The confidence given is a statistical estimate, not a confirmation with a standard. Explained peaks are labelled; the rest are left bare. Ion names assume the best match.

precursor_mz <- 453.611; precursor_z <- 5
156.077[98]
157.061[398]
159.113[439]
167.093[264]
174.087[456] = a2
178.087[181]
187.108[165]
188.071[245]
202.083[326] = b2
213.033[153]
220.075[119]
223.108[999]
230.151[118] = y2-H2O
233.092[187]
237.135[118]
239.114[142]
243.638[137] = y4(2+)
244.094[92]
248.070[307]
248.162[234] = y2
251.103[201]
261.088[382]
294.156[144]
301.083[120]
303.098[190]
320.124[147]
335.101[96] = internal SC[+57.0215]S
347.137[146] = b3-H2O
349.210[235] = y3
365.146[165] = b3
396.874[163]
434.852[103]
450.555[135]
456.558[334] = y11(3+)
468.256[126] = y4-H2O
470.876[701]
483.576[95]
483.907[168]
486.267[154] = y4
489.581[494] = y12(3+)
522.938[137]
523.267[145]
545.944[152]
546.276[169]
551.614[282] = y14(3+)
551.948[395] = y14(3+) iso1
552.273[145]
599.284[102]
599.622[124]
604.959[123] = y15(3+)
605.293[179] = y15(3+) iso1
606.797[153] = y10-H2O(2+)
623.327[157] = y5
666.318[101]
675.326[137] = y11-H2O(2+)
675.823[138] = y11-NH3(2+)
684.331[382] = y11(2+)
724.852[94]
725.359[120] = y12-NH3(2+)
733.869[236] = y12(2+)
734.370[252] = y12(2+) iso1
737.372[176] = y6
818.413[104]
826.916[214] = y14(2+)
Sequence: NSYSC[+57.0215]SVVHEGLH[+57.0215]NHHTTK
Estimated confidence: 0.35
Next best: NSYSC[+57.0215]SVVH[+57.0215]EGLHNHHTTK, 0.20; NSYSC[+57.0215]SVVHE[+57.0215]GLHNHHTTK, 0.15; something unlisted, 0.30
The peaks do not settle the modification site.

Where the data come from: The peptides come from proteins digested with trypsin. Instrument: Q Exactive HF, HCD.